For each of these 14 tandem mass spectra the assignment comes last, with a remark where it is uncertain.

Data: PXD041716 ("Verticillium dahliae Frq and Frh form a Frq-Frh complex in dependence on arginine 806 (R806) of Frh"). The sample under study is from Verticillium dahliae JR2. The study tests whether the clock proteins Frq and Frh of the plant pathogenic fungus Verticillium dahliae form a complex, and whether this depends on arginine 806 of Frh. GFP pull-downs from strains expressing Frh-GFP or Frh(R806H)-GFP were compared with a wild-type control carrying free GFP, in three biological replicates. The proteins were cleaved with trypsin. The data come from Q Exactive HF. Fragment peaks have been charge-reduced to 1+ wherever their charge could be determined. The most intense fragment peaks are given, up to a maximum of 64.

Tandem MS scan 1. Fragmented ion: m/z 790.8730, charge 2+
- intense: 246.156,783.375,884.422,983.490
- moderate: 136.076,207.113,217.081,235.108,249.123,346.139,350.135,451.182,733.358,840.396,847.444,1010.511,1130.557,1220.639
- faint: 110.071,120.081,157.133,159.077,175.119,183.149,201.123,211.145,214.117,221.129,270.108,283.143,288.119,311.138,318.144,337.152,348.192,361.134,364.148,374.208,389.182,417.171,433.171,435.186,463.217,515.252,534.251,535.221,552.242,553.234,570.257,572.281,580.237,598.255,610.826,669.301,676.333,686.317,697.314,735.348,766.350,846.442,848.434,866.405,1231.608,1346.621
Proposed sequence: YADTFVTPNGPGDAR [almost certain, 99%]
Ions assigned: 120.081 [Imm-F] | 136.076 [Imm-Y] | 175.119 [y1] | 201.123 [VT internal] | 207.113 [a2] | 217.081 [DT internal] | 221.129 [TF-CO internal] | 235.108 [b2] | 246.156 [y2] | 249.123 [TF internal] | 270.108 [PGD internal] | 288.119 [ADT internal] | 346.139 [DTF-H2O internal] | 348.192 [TFV internal] | 350.135 [b3] | 364.148 [DTF internal] | 433.171 [b4-H2O] | 435.186 [ADTF internal] | 451.182 [b4] | 463.217 [DTFV internal] | 515.252 [y5] | 570.257 [a5] | 572.281 [y6] | 580.237 [b5-H2O] | 598.255 [b5] | 669.301 [y7-NH3] | 686.317 [y7] | 697.314 [b6] | 766.350 [y8-NH3] | 783.375 [y8] | 866.405 [y9-H2O] | 884.422 [y9] | 983.490 [y10] | 1130.557 [y11] | 1231.608 [y12] | 1346.621 [y13]

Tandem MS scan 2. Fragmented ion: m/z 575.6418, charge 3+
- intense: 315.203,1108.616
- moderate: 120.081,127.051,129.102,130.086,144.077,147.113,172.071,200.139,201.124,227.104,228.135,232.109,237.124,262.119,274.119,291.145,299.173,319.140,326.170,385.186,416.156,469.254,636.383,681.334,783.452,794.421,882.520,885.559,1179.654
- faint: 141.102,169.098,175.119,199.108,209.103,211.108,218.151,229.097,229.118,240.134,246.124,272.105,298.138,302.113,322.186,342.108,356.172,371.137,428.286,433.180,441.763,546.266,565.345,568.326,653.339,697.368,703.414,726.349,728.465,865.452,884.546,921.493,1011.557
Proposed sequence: [Carbamidomethyl]-NFNLAPEVFAHIPAK [highly likely, 85%]
Ions assigned: 120.081 [Imm-F] | 129.102 [y1-H2O] | 130.086 [y1-NH3] | 141.102 [AP-CO internal] | 144.077 [a1] | 147.113 [y1] | 169.098 [AP internal] | 172.071 [b1] | 199.108 [PE-CO internal] | 200.139 [y2-H2O] | 201.124 [y2-NH3] | 209.103 [AH internal] | 211.108 [EV-H2O internal] | 218.151 [y2] | 227.104 [PE internal] | 228.135 [NL internal] | 229.118 [EV internal] | 262.119 [FN internal] | 291.145 [a2] | 298.138 [APE internal] | 299.173 [NLA internal] | 302.113 [b2-NH3] | 315.203 [y3] | 319.140 [b2] | 322.186 [AHI internal] | 326.170 [PEV internal] | 356.172 [FAH internal] | 416.156 [b3-NH3] | 428.286 [y4] | 433.180 [b3] | 441.763 [y8++] | 469.254 [FAHI internal] | 546.266 [b4] | 565.345 [y5] | 636.383 [y6] | 681.334 [PEVFAH internal] | 783.452 [y7] | 882.520 [y8] | 1011.557 [y9] | 1108.616 [y10] | 1179.654 [y11]

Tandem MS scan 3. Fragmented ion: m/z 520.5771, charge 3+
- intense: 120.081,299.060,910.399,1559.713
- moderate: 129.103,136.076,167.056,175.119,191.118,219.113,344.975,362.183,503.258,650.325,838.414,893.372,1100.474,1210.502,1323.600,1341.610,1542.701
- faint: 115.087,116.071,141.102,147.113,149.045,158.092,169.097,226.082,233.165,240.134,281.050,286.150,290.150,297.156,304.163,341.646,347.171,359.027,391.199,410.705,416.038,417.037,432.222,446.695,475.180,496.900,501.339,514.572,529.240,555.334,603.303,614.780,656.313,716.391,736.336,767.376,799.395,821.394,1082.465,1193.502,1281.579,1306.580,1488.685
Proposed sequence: AFLQPSLDFAQER, carrying a calcium ion in place of two protons (+37.947 Da) at an undetermined site [highly likely, 90%]
Ions assigned: 120.081 [Imm-F] | 158.092 [y1-NH3] | 175.119 [y1] | 191.118 [a2] | 219.113 [b2] | 286.150 [y2-H2O] | 304.163 [y2] | 347.171 [FAQ internal] | 432.222 [y3] | 496.900 [y12+++] | 503.258 [y4] | 514.572 [prec-H2O+++] | 650.325 [y5] | 736.336 [y12-NH3++] | 893.372 [b8-NH3] | 910.399 [b8] | 1082.465 [y9-H2O] | 1100.474 [y9] | 1210.502 [y10-H2O] | 1323.600 [y11-H2O] | 1341.610 [y11] | 1488.685 [y12] | 1559.713 [prec]

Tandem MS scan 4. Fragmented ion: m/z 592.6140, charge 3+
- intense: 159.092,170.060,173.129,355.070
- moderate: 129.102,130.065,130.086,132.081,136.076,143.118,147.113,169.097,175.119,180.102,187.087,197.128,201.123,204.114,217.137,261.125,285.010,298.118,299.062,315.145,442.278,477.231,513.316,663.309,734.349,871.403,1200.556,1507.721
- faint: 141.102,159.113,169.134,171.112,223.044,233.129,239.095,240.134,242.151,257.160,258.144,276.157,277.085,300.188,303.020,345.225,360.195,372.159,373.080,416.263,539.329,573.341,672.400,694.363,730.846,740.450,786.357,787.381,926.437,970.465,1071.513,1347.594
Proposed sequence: WQLM[Oxidation]ETVHAWSNEK at M+1 [almost certain, 99%]
Ions assigned: 129.102 [y1-H2O] | 130.086 [y1-NH3] | 147.113 [y1] | 159.092 [Imm-W] | 187.087 [y3-NH3++] | 258.144 [y2-H2O] | 276.157 [y2] | 298.118 [b2-NH3] | 315.145 [b2] | 477.231 [y4] | 663.309 [y5] | 730.846 [y12++] | 734.349 [y6] | 786.357 [y13-NH3++] | 871.403 [y7] | 970.465 [y8] | 1071.513 [y9] | 1200.556 [y10] | 1347.594 [y11]

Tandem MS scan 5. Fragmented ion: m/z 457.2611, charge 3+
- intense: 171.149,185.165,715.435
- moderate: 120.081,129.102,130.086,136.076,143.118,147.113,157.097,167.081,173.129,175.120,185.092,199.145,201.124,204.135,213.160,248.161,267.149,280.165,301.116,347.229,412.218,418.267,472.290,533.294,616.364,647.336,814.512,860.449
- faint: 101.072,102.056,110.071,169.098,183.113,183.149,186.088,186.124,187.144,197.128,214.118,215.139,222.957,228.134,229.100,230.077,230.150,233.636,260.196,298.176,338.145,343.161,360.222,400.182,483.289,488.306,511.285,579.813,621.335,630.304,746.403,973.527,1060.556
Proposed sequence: LVPSINVNDAVTK [almost certain, 99%]
Ions assigned: 129.102 [y1-H2O] | 130.086 [y1-NH3] | 147.113 [y1] | 185.165 [a2] | 201.124 [y4-NH3++] | 213.160 [b2] | 230.150 [y2-H2O] | 248.161 [y2] | 267.149 [y5++] | 280.165 [PSI-H2O internal] | 298.176 [PSI internal] | 301.116 [NDA internal] | 347.229 [y3] | 400.182 [VNDA internal] | 412.218 [PSIN internal] | 418.267 [y4] | 511.285 [PSINV internal] | 533.294 [y5] | 630.304 [y6-NH3] | 647.336 [y6] | 746.403 [y7] | 860.449 [y8] | 973.527 [y9] | 1060.556 [y10]

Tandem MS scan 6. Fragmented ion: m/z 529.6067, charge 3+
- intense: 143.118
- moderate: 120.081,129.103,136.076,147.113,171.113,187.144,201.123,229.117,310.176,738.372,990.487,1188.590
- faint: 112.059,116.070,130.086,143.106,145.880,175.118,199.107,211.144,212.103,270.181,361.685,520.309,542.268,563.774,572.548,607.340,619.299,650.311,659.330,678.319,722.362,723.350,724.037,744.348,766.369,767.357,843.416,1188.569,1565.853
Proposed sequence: GIVEPTFVDSPLYK and a sodium ion in place of a proton (+21.982 Da), position not fixed by the fragments [highly likely, 90%]
Ions assigned: 120.081 [Imm-F] | 129.103 [y1-H2O] | 130.086 [y1-NH3] | 136.076 [Imm-Y] | 143.118 [a2] | 147.113 [y1] | 171.113 [b2] | 199.107 [PT internal] | 201.123 [VE-CO internal] | 211.144 [PL internal] | 229.117 [VE internal] | 270.181 [b3] | 310.176 [y2] | 520.309 [y4] | 607.340 [y5] | 650.311 [y11-H2O++] | 659.330 [y11++] | 744.348 [y6] | 843.416 [y7] | 990.487 [y8] | 1188.590 [y10]

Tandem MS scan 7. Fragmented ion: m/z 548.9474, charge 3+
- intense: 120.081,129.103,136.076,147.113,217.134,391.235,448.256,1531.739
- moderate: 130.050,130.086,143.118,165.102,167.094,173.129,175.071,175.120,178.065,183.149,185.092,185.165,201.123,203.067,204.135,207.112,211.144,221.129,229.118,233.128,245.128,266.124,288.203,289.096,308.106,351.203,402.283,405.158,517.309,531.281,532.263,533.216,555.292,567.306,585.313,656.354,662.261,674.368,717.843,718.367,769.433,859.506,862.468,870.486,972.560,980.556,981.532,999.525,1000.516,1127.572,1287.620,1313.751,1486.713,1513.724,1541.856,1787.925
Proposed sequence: LPFC[Carbamidomethyl]QETLAH[Carbamidomethyl]PFK [about even, 60%]
Ions assigned: 120.081 [Imm-F] | 129.103 [y1-H2O] | 130.086 [y1-NH3] | 147.113 [y1] | 183.149 [a2] | 211.144 [b2] | 391.235 [y3] | 405.158 [PFC[Carbamidomethyl] internal] | 533.216 [PFC[Carbamidomethyl]Q internal] | 555.292 [y9-H2O++] | 567.306 [y4-H2O] | 585.313 [y4] | 656.354 [y5] | 662.261 [PFC[Carbamidomethyl]QE internal] | 717.843 [y11++] | 769.433 [y6] | 870.486 [y7] | 981.532 [y8-H2O] | 999.525 [y8] | 1127.572 [y9] | 1287.620 [y10] | 1513.724 [y12-H2O] | 1531.739 [y12]

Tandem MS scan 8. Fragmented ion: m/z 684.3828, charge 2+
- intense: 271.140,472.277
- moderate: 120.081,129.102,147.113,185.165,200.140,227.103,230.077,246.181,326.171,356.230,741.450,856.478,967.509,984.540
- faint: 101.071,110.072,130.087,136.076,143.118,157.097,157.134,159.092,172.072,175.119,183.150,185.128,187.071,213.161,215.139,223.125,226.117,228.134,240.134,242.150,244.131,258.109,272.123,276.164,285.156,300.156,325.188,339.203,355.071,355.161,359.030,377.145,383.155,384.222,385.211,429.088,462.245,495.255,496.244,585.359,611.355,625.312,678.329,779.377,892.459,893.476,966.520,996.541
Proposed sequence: VGNIQN[Deamidated]GVIPEVK [almost certain, 99%]
Ions assigned: 101.071 [Imm-Q] | 129.102 [a2] | 130.087 [y1-NH3] | 147.113 [y1] | 157.097 [b2] | 172.072 [GN internal] | 185.165 [VI-CO internal] | 200.140 [NI-CO internal] | 213.161 [VI internal] | 227.103 [PE internal] | 228.134 [NI internal] | 242.150 [IQ internal] | 246.181 [y2] | 271.140 [b3] | 272.123 [N[Deamidated]GV internal] | 285.156 [GNI internal] | 326.171 [PEV internal] | 356.230 [a4] | 384.222 [b4] | 385.211 [N[Deamidated]GVI internal] | 472.277 [y4] | 495.255 [b5-NH3] | 585.359 [y5] | 741.450 [y7] | 856.478 [y8] | 966.520 [y9-H2O] | 967.509 [y9-NH3] | 984.540 [y9]

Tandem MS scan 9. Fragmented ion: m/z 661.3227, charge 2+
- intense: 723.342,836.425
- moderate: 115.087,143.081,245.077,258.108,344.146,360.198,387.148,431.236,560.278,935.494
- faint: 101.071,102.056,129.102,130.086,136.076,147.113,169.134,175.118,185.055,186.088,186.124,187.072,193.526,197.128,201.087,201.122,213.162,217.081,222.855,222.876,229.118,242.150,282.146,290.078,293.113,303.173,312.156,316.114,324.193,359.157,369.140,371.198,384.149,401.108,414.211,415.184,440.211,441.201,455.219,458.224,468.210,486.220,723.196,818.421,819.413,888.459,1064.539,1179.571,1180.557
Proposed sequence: AADEVLYEAGGAR [almost certain, 99%]
Ions assigned: 102.056 [Imm-E] | 115.087 [a2] | 136.076 [Imm-Y] | 143.081 [b2] | 175.118 [y1] | 186.088 [AGG internal] | 187.072 [AD internal] | 201.087 [EA internal] | 201.122 [EV-CO internal] | 213.162 [VL internal] | 217.081 [DE-CO internal] | 229.118 [EV internal] | 245.077 [DE internal] | 258.108 [b3] | 293.113 [YE internal] | 316.114 [ADE internal] | 344.146 [DEV internal] | 359.157 [a4] | 360.198 [y4] | 369.140 [b4-H2O] | 387.148 [b4] | 414.211 [y5-NH3] | 415.184 [ADEV internal] | 431.236 [y5] | 458.224 [a5] | 468.210 [b5-H2O] | 486.220 [b5] | 560.278 [y6] | 723.342 [y7] | 818.421 [y8-H2O] | 836.425 [y8] | 935.494 [y9] | 1064.539 [y10] | 1179.571 [y11]

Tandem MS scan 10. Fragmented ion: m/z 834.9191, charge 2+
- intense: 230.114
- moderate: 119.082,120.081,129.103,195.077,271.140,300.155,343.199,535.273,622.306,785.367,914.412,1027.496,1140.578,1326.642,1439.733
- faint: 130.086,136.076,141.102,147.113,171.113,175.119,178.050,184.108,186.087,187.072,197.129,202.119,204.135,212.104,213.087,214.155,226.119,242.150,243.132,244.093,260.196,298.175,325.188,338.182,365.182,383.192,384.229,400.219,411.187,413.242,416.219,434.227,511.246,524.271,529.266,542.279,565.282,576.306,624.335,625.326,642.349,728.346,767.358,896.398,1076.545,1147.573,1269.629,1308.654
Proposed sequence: TQIGELLEYSTE[Carbamidomethyl]TK [more likely than not, 75%]
Ions assigned: 129.103 [y1-H2O] | 130.086 [y1-NH3] | 136.076 [Imm-Y] | 147.113 [y1] | 171.113 [IG internal] | 187.072 [GE internal] | 202.119 [a2] | 212.104 [b2-H2O] | 213.087 [b2-NH3] | 214.155 [QI-CO internal] | 230.114 [b2] | 242.150 [QI internal] | 300.155 [IGE internal] | 325.188 [b3-H2O] | 343.199 [b3] | 383.192 [b4-NH3] | 400.219 [b4] | 413.242 [IGEL internal] | 416.219 [y3-H2O] | 434.227 [y3] | 511.246 [b5-H2O] | 529.266 [b5] | 535.273 [y4] | 622.306 [y5] | 624.335 [b6-H2O] | 625.326 [b6-NH3] | 642.349 [b6] | 767.358 [y6-H2O] | 785.367 [y6] | 896.398 [y7-H2O] | 914.412 [y7] | 1027.496 [y8] | 1140.578 [y9] | 1269.629 [y10] | 1326.642 [y11] | 1439.733 [y12]

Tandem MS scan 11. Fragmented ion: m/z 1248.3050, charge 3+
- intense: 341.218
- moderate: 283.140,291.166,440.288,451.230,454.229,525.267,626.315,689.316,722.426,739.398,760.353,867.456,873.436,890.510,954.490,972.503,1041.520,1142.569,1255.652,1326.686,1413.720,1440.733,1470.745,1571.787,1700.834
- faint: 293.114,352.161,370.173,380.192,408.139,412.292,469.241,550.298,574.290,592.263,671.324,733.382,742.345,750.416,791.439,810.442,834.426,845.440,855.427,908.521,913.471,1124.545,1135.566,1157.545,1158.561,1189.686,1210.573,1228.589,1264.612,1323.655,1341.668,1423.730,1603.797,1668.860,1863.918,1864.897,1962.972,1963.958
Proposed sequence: [Carbamidomethyl]-VAIVPNASVPALYEDALVYETGSAITSSGALTAYSGK [more likely than not, 70%]
Ions assigned: 283.140 [PNA internal] | 291.166 [y3] | 293.114 [YE internal] | 341.218 [b3] | 370.173 [PNAS internal] | 408.139 [YED internal] | 412.292 [a4] | 440.288 [b4] | 454.229 [y4] | 469.241 [PNASV internal] | 525.267 [y5] | 574.290 [PALYE internal] | 626.315 [y6] | 689.316 [PALYED internal] | 722.426 [b7] | 739.398 [y7] | 791.439 [b8-H2O] | 810.442 [y8] | 867.456 [y9] | 890.510 [b9-H2O] | 908.521 [b9] | 954.490 [y10] | 1041.520 [y11] | 1142.569 [y12] | 1189.686 [b12] | 1255.652 [y13] | 1326.686 [y14] | 1413.720 [y15] | 1470.745 [y16] | 1571.787 [y17] | 1603.797 [y32++] | 1700.834 [y18] | 1962.972 [y20]

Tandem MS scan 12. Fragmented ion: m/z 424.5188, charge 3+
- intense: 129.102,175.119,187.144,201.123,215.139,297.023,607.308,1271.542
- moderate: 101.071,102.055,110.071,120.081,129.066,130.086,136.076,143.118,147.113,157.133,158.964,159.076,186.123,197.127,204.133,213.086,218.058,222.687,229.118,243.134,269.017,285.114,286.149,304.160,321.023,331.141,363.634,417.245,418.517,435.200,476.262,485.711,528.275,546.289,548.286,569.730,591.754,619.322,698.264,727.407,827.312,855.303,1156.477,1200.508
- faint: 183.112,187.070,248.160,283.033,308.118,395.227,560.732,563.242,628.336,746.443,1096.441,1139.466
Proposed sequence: AGELTSEELER + a calcium ion in place of two protons (+37.947 Da) (site open) [highly likely, 90%]
Ions assigned: 101.071 [a2] | 102.055 [Imm-E] | 129.066 [b2] | 175.119 [y1] | 286.149 [y2-H2O] | 304.160 [y2] | 417.245 [y3] | 418.517 [prec-H2O+++] | 528.275 [y4-H2O] | 546.289 [y4] | 563.242 [y9-H2O++] | 591.754 [y10-H2O++] | 827.312 [a8] | 855.303 [b8] | 1200.508 [y10] | 1271.542 [prec]

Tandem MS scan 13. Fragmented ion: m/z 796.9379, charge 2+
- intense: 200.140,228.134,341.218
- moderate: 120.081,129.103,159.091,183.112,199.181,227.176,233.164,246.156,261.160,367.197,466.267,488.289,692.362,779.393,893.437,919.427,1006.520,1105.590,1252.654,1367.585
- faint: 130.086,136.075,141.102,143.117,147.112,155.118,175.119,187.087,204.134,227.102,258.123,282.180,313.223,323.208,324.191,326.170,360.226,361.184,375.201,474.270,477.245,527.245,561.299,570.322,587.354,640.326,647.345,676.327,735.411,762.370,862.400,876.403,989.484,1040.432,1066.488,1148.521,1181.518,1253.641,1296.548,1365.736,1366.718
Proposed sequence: unassigned

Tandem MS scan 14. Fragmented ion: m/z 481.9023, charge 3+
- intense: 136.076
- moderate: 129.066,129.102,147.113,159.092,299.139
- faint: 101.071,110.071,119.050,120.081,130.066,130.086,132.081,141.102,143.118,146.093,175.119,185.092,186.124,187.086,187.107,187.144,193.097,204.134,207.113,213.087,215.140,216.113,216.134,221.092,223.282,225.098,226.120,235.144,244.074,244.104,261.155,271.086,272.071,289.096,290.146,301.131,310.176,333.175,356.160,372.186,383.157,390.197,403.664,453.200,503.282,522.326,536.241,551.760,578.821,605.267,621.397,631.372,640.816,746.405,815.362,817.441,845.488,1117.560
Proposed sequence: YYGGWADKIE[Carbamidomethyl]GK [more likely than not, 75%]
Ions assigned: 129.102 [y1-H2O] | 130.086 [y1-NH3] | 136.076 [Imm-Y] | 147.113 [y1] | 159.092 [Imm-W] | 186.124 [y2-H2O] | 187.086 [y3-NH3++] | 187.107 [y2-NH3] | 193.097 [YG-CO internal] | 204.134 [y2] | 221.092 [YG internal] | 299.139 [a2] | 301.131 [GGW internal] | 356.160 [a3] | 372.186 [y3-H2O] | 390.197 [y3] | 503.282 [y4] | 631.372 [y5] | 640.816 [y11++] | 746.405 [y6] | 817.441 [y7] | 1117.560 [y10]